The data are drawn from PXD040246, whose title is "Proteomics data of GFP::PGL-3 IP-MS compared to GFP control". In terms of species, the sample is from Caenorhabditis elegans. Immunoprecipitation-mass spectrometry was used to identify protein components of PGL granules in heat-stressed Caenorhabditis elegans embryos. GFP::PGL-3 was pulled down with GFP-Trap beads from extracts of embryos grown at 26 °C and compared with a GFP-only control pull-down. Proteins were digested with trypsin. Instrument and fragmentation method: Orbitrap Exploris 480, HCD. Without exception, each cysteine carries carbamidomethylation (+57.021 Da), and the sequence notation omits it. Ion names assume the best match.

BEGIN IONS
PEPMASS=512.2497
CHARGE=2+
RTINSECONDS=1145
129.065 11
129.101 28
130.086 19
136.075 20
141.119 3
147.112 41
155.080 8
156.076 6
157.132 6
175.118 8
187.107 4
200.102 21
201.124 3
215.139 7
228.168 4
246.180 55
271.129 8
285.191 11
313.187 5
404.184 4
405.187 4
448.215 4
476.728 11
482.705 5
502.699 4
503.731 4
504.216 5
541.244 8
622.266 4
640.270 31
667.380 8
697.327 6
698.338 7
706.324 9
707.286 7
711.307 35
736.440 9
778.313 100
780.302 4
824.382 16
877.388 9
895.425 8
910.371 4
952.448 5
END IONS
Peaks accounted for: b(8) at 778.313, y(2) at 246.180, y(1) at 147.112, y(6) at 711.307, y(5) at 640.270, y(1)-H2O at 129.101, b(3) at 200.102, y(1)-NH3 at 130.086, y(7) at 824.382, b(2) at 129.065, a(4) at 285.191, y(9)²⁺ at 476.728, b(9) at 877.388, y(8) at 895.425, y(9) at 952.448, b(4) at 313.187, y(8)²⁺ at 448.215, y(2)-H2O at 228.168, parent-NH3²⁺ at 503.731, y(7)-NH3²⁺ at 404.184
Candidates:
1) AGAIAPCDVK + a sodium ion in place of a proton (+21.982 Da) (site open) | 0.90
Protein: Large ribosomal subunit protein uL10 (rplp-0, Q93572)
Protein positions: 113-122
Organism: Caenorhabditis elegans
Neutral mass: 1022.485 Da